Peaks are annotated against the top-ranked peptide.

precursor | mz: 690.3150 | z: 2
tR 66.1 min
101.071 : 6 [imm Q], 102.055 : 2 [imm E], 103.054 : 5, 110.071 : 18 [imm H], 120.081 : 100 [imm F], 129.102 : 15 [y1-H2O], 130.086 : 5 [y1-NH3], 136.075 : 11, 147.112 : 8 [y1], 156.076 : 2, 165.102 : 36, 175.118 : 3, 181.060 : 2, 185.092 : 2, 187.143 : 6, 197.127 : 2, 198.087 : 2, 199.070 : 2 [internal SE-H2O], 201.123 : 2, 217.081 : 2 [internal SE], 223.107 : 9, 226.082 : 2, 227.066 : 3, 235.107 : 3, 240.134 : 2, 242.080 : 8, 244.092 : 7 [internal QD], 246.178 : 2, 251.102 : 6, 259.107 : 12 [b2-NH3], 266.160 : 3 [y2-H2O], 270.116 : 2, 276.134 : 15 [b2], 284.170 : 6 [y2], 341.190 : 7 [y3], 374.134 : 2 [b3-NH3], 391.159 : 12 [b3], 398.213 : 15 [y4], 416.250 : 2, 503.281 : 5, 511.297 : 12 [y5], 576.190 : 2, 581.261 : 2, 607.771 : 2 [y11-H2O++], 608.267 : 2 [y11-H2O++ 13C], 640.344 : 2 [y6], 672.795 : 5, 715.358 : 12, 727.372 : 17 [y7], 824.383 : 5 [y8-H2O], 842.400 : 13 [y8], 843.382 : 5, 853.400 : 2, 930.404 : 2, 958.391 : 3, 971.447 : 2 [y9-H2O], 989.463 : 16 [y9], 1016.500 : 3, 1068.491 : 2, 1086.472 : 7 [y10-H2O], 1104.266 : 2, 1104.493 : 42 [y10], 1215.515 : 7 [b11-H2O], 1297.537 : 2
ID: FQDFDSELGGHK
Estimated probability: 99%
Next best: none
Molecular formula: C61H86N16O21 | Calculated monoisotopic mass: 1378.6153 Da | Share of listed intensity explained: 70% | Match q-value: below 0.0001 | Taxon: Mytilus edulis | Observed mass: 1378.615 Da

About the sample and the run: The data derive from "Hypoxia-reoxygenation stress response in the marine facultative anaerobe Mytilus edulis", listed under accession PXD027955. Species of origin: Mytilus edulis. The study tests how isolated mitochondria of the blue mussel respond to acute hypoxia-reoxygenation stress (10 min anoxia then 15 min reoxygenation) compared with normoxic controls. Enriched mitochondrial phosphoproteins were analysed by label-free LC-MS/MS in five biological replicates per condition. The sample was digested using trypsin. MS/MS acquired on Q Exactive.